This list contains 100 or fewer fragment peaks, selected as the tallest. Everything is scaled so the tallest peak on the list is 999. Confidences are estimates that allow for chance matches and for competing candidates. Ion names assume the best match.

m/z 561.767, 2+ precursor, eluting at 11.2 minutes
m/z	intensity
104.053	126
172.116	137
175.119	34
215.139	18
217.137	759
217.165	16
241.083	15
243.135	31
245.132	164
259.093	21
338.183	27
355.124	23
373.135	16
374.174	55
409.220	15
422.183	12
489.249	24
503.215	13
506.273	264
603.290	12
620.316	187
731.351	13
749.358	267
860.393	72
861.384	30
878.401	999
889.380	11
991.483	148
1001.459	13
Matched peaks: y1 = 175.119; y2 = 338.183; y3 = 409.220; y4 = 506.273; y5 = 620.316; y6 = 749.358; y7 = 878.401; y8 = 991.483; b2 = 245.132; b3 = 374.174; b4 = 503.215; y4-NH3 = 489.249; y5-NH3 = 603.290; y6-H2O = 731.351; y7-H2O = 860.393; a2 = 217.137; internal IE-CO = 215.139; internal EE-H2O = 241.083; internal IE = 243.135; internal EE = 259.093; internal EEN-H2O = 355.124; internal EEN = 373.135; immonium M = 104.053
Top hit: MIEENPAYR
Estimated confidence: 99%
Alternative assignments: none
Modifications: none; Share of listed intensity explained: 94%; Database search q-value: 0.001; Precursor neutral mass: 1121.519 Da; Stretches of unproven order: none

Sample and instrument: Experimental condition: organism: Desulfofundulus kuznetsovii; strain: TPOSR; material: cells; genotype: wild type; treatment: electron donor: butanol; dose: 5 mM; medium: sulfate basal medium with cobalt and vitamin B12; time: mid-exponential phase; setting: 55 °C. The digestion used trypsin. Mass spectrometer Orbitrap Exploris 480, fragmentation HCD.